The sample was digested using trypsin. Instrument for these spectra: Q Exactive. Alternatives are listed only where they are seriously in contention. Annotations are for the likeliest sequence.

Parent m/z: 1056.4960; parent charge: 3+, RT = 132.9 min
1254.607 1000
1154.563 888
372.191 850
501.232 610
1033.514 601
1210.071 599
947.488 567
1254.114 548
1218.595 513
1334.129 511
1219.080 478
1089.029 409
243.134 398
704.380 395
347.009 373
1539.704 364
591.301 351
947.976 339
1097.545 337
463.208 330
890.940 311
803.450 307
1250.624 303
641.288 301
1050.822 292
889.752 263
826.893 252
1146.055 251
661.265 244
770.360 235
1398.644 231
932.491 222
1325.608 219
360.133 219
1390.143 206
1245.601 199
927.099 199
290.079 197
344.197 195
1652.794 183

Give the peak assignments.
243.13: internal LE, 290.08: internal EC[Carbamidomethyl], 344.20: a3+, 360.13: internal C[Carbamidomethyl]AQ, 372.19: b3+, 463.21: y3+, 501.23: b4+, 591.30: y4+, 661.27: b5+, 704.38: y5+, 770.36: y12++, 803.45: y6+, 826.89: y13++, 890.94: y14++, 932.49: y7+, 947.49: y15++, 1033.51: y17++, 1050.82: precursor-NH3+++, 1089.03: y18-NH3++, 1097.55: y18++, 1146.06: y19-NH3++, 1154.56: y19++, 1210.07: y20-NH3++, 1218.60: y20++, 1245.60: y21-NH3++, 1250.62: y10+, 1254.11: y21++, 1254.61: y21++ isotope, 1325.61: y22-NH3++, 1334.13: y22++, 1390.14: y23-NH3++, 1398.64: y23++, 1539.70: y12+, 1652.79: y13+

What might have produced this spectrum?
[Gln->pyro-Glu]-QFLEC[Carbamidomethyl]AQNQGDIKLC[Carbamidomethyl]EGFNEVLKQC[Carbamidomethyl]R, probability 0.99

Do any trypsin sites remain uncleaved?
2, after K13 and K23.